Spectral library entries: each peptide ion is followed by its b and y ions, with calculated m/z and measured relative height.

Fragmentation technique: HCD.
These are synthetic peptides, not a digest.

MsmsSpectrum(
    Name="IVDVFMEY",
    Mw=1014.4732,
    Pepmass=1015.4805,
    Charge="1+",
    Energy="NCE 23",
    ms2=[
    (213.160, 500, "b2"),
    (311.124, 1200, "y2"),
    (328.187, 2300, "b3"),
    (427.255, 4199, "b4"),
    (442.164, 1200, "y3"),
    (574.324, 7202, "b5"),
    (589.233, 3899, "y4"),
    (688.301, 800, "y5"),
    (705.364, 7300, "b6"),
    (803.328, 600, "y6"),
    (834.407, 10000, "b7")
]
)

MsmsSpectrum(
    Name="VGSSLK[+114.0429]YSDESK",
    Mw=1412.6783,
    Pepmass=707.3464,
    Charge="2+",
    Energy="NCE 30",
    ms2=[
    (147.113, 1100, "y1"),
    (157.097, 1899, "b2"),
    (234.145, 3601, "y2"),
    (244.129, 1000, "b3"),
    (331.161, 400, "b4"),
    (363.187, 1500, "y3"),
    (444.245, 600, "b5"),
    (478.214, 1500, "y4"),
    (485.727, 1200, "y7++"),
    (542.269, 1600, "y8++"),
    (565.246, 4399, "y5"),
    (585.786, 1700, "y9++"),
    (629.302, 2300, "y10++"),
    (657.812, 2700, "y11++"),
    (686.383, 1801, "b6"),
    (728.310, 10000, "y6"),
    (849.446, 700, "b7"),
    (936.479, 200, "b8"),
    (970.448, 7100, "y7"),
    (1051.505, 400, "b9"),
    (1083.532, 2200, "y8"),
    (1170.564, 1200, "y9"),
    (1180.548, 400, "b10"),
    (1257.596, 700, "y10"),
    (1267.580, 200, "b11"),
    (1314.617, 1000, "y11")
]
)

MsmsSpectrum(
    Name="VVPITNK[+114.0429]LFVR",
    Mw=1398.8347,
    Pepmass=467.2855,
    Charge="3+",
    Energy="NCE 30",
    ms2=[
    (175.119, 1200, "y1"),
    (199.144, 2700, "b2"),
    (274.187, 1300, "y2"),
    (388.742, 200, "y5++"),
    (421.256, 4900, "y3"),
    (445.764, 200, "y6++"),
    (496.288, 1000, "y7++"),
    (534.340, 2400, "y4"),
    (552.830, 700, "y8++"),
    (601.356, 10000, "y9++"),
    (650.890, 200, "y10++"),
    (776.478, 700, "y5"),
    (890.521, 1600, "y6"),
    (991.568, 6802, "y7"),
    (1104.652, 1000, "y8")
]
)

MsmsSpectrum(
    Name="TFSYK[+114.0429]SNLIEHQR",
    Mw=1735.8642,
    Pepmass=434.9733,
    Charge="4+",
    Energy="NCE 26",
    ms2=[
    (175.119, 500, "y1"),
    (220.622, 1100, "y3++"),
    (249.123, 4099, "b2"),
    (285.143, 600, "y4++"),
    (303.178, 1400, "y2"),
    (336.155, 800, "b3"),
    (341.685, 1899, "y5++"),
    (371.182, 200, "b5++"),
    (398.227, 2700, "y6++"),
    (413.558, 1000, "y9+++"),
    (440.236, 3899, "y3"),
    (455.249, 1700, "y7++"),
    (467.913, 2700, "y10+++"),
    (496.923, 9302, "y11+++"),
    (498.765, 10000, "y8++"),
    (521.591, 300, "b12+++"),
    (545.946, 2200, "y12+++"),
    (569.279, 9502, "y4"),
    (619.834, 6299, "y9++"),
    (682.363, 3701, "y5"),
    (701.365, 1200, "y10++"),
    (744.881, 600, "y11++"),
    (795.447, 700, "y6"),
    (909.490, 500, "y7"),
    (996.522, 600, "y8")
]
)

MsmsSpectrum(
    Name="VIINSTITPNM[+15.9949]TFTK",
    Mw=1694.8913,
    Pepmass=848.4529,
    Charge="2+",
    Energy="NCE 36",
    ms2=[
    (147.113, 500, "y1"),
    (213.160, 10000, "b2"),
    (248.160, 1100, "y2"),
    (326.244, 1200, "b3"),
    (395.229, 1000, "y3"),
    (427.707, 300, "y7++"),
    (440.287, 700, "b4"),
    (496.277, 1899, "y4"),
    (527.319, 200, "b5"),
    (643.312, 800, "y5"),
    (757.355, 700, "y6"),
    (854.408, 6299, "y7"),
    (955.455, 3501, "y8"),
    (1068.539, 1100, "y9"),
    (1169.587, 500, "y10"),
    (1256.619, 500, "y11"),
    (1370.662, 500, "y12"),
    (1483.746, 100, "y13")
]
)

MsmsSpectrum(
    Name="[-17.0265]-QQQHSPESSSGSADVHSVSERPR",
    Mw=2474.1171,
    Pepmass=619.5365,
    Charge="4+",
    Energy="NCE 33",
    ms2=[
    (175.119, 200, "y1"),
    (240.098, 1400, "b2"),
    (272.172, 500, "y2"),
    (296.627, 200, "b5++"),
    (323.174, 200, "y8+++"),
    (345.154, 500, "b6++"),
    (356.197, 400, "y9+++"),
    (368.156, 400, "b3"),
    (394.539, 200, "y10+++"),
    (409.675, 1400, "b7++"),
    (415.728, 700, "y7++"),
    (418.218, 500, "y11+++"),
    (428.273, 400, "y3"),
    (447.229, 700, "y12+++"),
    (453.191, 800, "b8++"),
    (466.236, 600, "y13+++"),
    (484.257, 2000, "y8++"),
    (495.246, 900, "y14+++"),
    (505.215, 1500, "b4"),
    (524.257, 200, "y15+++"),
    (533.791, 4099, "y9++"),
    (557.315, 100, "y4"),
    (591.305, 3201, "y10++"),
    (592.247, 5200, "b5"),
    (626.823, 3501, "y11++"),
    (628.633, 200, "y18+++"),
    (644.347, 300, "y5"),
    (670.339, 3999, "y12++"),
    (689.300, 300, "b6"),
    (698.850, 10000, "y13++"),
    (703.330, 200, "y20+++"),
    (742.366, 8101, "y14++"),
    (785.882, 3701, "y15++"),
    (818.343, 3501, "b7"),
    (829.398, 3201, "y16++"),
    (893.919, 400, "y17++"),
    (905.375, 1000, "b8"),
    (942.446, 100, "y18++"),
    (967.507, 200, "y8"),
    (992.407, 200, "b9")
]
)

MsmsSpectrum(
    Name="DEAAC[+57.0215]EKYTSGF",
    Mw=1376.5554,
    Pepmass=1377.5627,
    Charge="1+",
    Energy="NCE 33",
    ms2=[
    (223.108, 500, "y2"),
    (245.077, 3501, "b2"),
    (310.140, 500, "y3"),
    (316.114, 9502, "b3"),
    (387.151, 8799, "b4"),
    (547.182, 4099, "b5"),
    (574.251, 600, "y5"),
    (676.224, 4199, "b6"),
    (702.346, 6802, "y6"),
    (804.319, 1899, "b7"),
    (831.388, 1500, "y7"),
    (967.383, 10000, "b8"),
    (991.419, 1700, "y8"),
    (1062.456, 800, "y9"),
    (1068.430, 2700, "b9"),
    (1133.493, 700, "y10"),
    (1155.462, 1000, "b10"),
    (1212.484, 500, "b11")
]
)

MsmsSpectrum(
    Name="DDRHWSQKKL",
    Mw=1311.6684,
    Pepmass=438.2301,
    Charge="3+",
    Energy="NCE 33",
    ms2=[
    (132.102, 5098, "y1"),
    (231.061, 300, "b2"),
    (260.197, 3401, "y2"),
    (262.614, 3799, "b4++"),
    (302.195, 500, "y5++"),
    (355.654, 3101, "b5++"),
    (387.162, 5298, "b3"),
    (388.292, 1500, "y3"),
    (395.235, 1899, "y6++"),
    (399.170, 2300, "b6++"),
    (463.199, 1400, "b7++"),
    (463.764, 300, "y7++"),
    (516.350, 700, "y4"),
    (524.221, 10000, "b4"),
    (527.247, 3401, "b8++"),
    (541.815, 200, "y8++"),
    (591.294, 2500, "b9++"),
    (599.328, 200, "y9++"),
    (603.382, 2500, "y5"),
    (710.300, 1100, "b5"),
    (789.462, 500, "y6"),
    (797.333, 700, "b6"),
    (925.391, 1200, "b7"),
    (1053.486, 600, "b8")
]
)

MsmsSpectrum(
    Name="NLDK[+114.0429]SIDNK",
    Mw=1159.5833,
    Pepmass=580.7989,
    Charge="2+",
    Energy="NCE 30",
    ms2=[
    (147.113, 2200, "y1"),
    (228.134, 2800, "b2"),
    (261.156, 5601, "y2"),
    (343.161, 1801, "b3"),
    (376.183, 3000, "y3"),
    (467.235, 800, "y7++"),
    (489.267, 2000, "y4"),
    (523.777, 8901, "y8++"),
    (576.299, 7202, "y5"),
    (585.299, 2000, "b4"),
    (672.331, 900, "b5"),
    (818.437, 4199, "y6"),
    (900.442, 1500, "b7"),
    (933.464, 10000, "y7")
]
)

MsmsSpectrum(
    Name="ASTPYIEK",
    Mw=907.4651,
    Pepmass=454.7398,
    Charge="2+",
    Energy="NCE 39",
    ms2=[
    (147.113, 7202, "y1"),
    (159.076, 3201, "b2"),
    (276.155, 8599, "y2"),
    (325.181, 6802, "y5++"),
    (389.239, 8999, "y3"),
    (552.303, 7700, "y4"),
    (649.356, 10000, "y5"),
    (750.403, 900, "y6"),
    (837.435, 200, "y7")
]
)

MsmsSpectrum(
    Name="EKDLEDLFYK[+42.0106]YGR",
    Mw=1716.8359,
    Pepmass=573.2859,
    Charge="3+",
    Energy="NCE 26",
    ms2=[
    (175.119, 400, "y1"),
    (198.106, 100, "y3++"),
    (232.140, 1100, "y2"),
    (283.158, 700, "y4++"),
    (364.690, 3101, "y5++"),
    (395.204, 4900, "y3"),
    (422.208, 100, "b7++"),
    (438.224, 2000, "y6++"),
    (565.309, 6001, "y4"),
    (615.298, 400, "b5"),
    (728.373, 10000, "y5"),
    (730.325, 2400, "b6"),
    (843.409, 3201, "b7"),
    (875.441, 3601, "y6"),
    (988.525, 100, "y7"),
    (990.478, 1600, "b8"),
    (1153.541, 500, "b9")
]
)

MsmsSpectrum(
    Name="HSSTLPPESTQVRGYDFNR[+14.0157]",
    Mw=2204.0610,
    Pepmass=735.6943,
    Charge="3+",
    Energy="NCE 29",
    ms2=[
    (189.135, 200, "y1"),
    (225.098, 2800, "b2"),
    (312.130, 300, "b3"),
    (413.178, 400, "b4"),
    (450.246, 1200, "y3"),
    (526.262, 1801, "b5"),
    (678.836, 500, "y11++"),
    (791.884, 600, "y13++"),
    (840.410, 10000, "y14++"),
    (878.418, 300, "b16++"),
    (896.952, 1100, "y15++"),
    (947.476, 1000, "y16++"),
    (990.992, 4900, "y17++"),
    (1034.508, 3701, "y18++")
]
)